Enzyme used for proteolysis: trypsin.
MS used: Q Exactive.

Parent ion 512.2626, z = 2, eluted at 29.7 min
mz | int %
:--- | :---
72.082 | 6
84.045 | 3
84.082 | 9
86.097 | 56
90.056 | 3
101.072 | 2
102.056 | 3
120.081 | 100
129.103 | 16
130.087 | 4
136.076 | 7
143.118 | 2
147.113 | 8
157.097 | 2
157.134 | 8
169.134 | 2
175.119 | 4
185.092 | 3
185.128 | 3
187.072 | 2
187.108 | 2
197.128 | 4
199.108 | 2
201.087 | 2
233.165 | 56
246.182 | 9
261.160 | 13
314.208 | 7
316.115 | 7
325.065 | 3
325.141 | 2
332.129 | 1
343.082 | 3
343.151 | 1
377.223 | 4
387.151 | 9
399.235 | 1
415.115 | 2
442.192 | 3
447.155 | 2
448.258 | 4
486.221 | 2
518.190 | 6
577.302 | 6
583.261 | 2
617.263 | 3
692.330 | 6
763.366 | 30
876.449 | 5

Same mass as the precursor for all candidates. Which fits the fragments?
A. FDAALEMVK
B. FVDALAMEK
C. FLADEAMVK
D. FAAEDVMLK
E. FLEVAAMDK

FLADEAMVK, listed as C.

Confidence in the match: 0.99
Peak labels: 72.082 -> imm. V | 84.045 -> imm. E-H2O | 84.082 -> imm. K-NH3 | 86.097 -> imm. L/I | 102.056 -> imm. E | 120.081 -> imm. F | 129.103 -> y(1)-H2O | 130.087 -> y(1)-NH3 | 147.113 -> y(1) | 157.134 -> int. LA-CO | 185.128 -> int. LA | 187.072 -> int. AD | 201.087 -> int. EA | 233.165 -> a(2) | 246.182 -> y(2) | 261.160 -> b(2) | 316.115 -> int. ADE | 332.129 -> int. EAM | 377.223 -> y(3) | 387.151 -> int. ADEA | 447.155 -> int. DEAM | 448.258 -> y(4) | 577.302 -> y(5) | 692.330 -> y(6) | 763.366 -> y(7) | 876.449 -> y(8)